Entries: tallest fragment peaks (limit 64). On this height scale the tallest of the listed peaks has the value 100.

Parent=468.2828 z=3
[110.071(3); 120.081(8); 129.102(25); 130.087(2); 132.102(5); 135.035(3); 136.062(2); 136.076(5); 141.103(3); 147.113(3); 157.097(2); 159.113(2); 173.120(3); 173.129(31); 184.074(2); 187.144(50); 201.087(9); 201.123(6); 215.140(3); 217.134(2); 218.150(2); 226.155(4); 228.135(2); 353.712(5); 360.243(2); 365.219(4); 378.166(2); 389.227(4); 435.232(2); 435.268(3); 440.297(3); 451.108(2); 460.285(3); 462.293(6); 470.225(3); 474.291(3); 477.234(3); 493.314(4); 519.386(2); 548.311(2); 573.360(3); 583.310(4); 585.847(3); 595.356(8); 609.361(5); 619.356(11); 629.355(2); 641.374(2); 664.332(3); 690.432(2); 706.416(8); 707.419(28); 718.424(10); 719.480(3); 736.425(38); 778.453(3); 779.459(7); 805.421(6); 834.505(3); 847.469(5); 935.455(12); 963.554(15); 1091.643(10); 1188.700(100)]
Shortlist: {"TLPKEDLIKFAK": 0.99}
PTMs: none
Elemental formula: C66H111N15O18
Precursor error: +2.4 ppm
Cleavages seen: 9 of 11
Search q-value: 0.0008
Taxon: Homo sapiens
Precursor neutral mass: 1401.827 Da
Stretches of unproven order: T1-L2
Explained peaks: imm. F 120.081; y1-H2O 129.102; y1-NH3 130.087; y1 147.113; a2 187.144; y2-NH3 201.123; b2 215.140; y2 218.150; internal-PK 226.155; y6²⁺ 360.243; y3 365.219; internal-PKED 470.225; y4 493.314; internal-PKEDL 583.310; y10-H2O²⁺ 585.847; y6 719.480; y7 834.505; y8 963.554; y9 1091.643; y10 1188.700

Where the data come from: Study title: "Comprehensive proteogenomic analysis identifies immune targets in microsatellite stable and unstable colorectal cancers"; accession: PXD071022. Species of origin: Homo sapiens. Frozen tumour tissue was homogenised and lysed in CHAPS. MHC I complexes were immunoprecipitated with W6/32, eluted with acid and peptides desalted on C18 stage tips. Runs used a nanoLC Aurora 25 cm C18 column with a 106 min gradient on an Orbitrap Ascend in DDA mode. Conditions of this sample: material: primary tumor tissue (colon); clinical group: colorectal adenocarcinoma; extract: HLA class I peptides (W6/32 immunoprecipitation). The peptides were not produced by a protease digestion step. Acquired on Orbitrap Ascend.